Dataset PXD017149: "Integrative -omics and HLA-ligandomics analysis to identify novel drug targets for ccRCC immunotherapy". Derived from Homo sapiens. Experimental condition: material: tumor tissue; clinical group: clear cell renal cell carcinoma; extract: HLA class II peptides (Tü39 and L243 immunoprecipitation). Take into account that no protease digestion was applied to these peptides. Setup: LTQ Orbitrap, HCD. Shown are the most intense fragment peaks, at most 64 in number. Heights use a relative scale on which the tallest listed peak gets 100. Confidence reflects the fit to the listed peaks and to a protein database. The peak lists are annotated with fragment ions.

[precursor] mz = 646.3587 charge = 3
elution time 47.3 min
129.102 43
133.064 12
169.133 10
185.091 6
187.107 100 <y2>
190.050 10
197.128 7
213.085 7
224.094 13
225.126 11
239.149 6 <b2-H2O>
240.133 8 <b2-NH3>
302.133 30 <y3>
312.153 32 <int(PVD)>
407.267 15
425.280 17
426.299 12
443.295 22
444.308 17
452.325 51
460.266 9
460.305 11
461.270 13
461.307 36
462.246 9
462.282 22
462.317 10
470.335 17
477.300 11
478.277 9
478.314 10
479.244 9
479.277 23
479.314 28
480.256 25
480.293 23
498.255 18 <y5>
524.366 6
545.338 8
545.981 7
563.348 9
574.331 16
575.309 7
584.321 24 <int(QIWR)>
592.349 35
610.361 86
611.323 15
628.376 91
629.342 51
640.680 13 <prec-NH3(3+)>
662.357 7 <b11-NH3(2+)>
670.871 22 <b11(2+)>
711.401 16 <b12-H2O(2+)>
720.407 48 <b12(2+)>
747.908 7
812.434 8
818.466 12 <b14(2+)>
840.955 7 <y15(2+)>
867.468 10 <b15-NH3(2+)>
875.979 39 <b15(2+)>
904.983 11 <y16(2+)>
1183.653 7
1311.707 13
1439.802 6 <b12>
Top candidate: KQIWRIEGSNKVPVDPA (confidence 90%)
Formula: C87H141N25O25
Error: +0.6 ppm
Intensity explained: 32%
From protein: Gelsolin (GSN, P06396)
Protein's organism: Homo sapiens
Observed mass: 1936.054 Da
Order taken from the database: I3-K11, P13-V14, P16-A17